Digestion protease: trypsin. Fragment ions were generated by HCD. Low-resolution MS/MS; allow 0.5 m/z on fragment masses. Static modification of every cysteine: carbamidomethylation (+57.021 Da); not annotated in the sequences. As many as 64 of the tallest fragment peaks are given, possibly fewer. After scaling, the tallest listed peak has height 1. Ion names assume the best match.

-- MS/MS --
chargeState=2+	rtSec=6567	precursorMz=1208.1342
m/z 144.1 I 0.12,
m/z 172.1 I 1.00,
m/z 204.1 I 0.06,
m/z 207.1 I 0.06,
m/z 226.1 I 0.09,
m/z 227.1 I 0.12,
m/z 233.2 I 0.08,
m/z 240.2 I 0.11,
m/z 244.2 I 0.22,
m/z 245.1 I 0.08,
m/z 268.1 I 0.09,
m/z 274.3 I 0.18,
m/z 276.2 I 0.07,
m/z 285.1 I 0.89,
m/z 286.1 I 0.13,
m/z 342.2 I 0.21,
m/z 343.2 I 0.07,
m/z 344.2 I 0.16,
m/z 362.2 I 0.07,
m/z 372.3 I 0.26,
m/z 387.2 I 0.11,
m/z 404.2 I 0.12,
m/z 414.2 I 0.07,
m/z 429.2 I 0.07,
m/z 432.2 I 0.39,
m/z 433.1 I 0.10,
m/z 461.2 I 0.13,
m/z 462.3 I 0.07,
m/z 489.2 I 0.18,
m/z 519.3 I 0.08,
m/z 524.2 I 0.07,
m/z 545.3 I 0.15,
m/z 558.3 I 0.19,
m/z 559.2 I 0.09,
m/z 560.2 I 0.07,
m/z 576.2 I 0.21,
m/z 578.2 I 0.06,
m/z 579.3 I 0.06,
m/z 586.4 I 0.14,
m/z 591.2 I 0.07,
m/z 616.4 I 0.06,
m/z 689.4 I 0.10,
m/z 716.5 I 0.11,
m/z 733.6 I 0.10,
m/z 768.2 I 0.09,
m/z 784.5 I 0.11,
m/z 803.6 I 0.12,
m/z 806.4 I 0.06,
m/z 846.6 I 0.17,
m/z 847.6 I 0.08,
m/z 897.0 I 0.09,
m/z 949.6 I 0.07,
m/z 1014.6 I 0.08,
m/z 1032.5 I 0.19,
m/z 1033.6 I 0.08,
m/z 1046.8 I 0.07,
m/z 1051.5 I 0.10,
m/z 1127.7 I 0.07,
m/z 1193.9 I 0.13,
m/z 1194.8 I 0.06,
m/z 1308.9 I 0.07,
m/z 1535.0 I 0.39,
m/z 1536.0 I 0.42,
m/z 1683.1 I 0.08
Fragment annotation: 144.1 (a1+), 172.1 (b1+), 226.1 (y2-H2O+), 227.1 (y2-NH3+), 244.2 (y2+), 268.1 (b2-NH3+), 285.1 (b2+), 372.3 (y3+), 404.2 (a3+), 414.2 (b3-H2O+), 432.2 (b3+), 433.1 (b3+ isotope), 519.3 (b4+), 558.3 (b5-H2O+), 576.2 (b5+), 586.4 (y5+), 616.4 (b6-NH3+), 716.5 (b7-H2O+ or y6-NH3+), 733.6 (y6+), 768.2 (y13++), 846.6 (y7+), 847.6 (y7+ isotope), 1046.8 (y9+), 1193.9 (y10+), 1194.8 (y10+ isotope), 1308.9 (y11+), 1535.0 (y13+), 1536.0 (y13+ isotope)
Best hit: (carb)-QLFSGGTFPEDFSILFTIKPK
How sure: fairly high, 90%
PTMs: carbamylation on the N-terminus
Monoisotopic mass: 2414.2522 Da
Error: +0.7 ppm
Share of listed intensity explained: 62%
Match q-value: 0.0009
Precursor neutral mass: 2414.254 Da
Residues the ladder does not order: G6-F8, P9-E10, S13-I14, T17-I18, P20-K21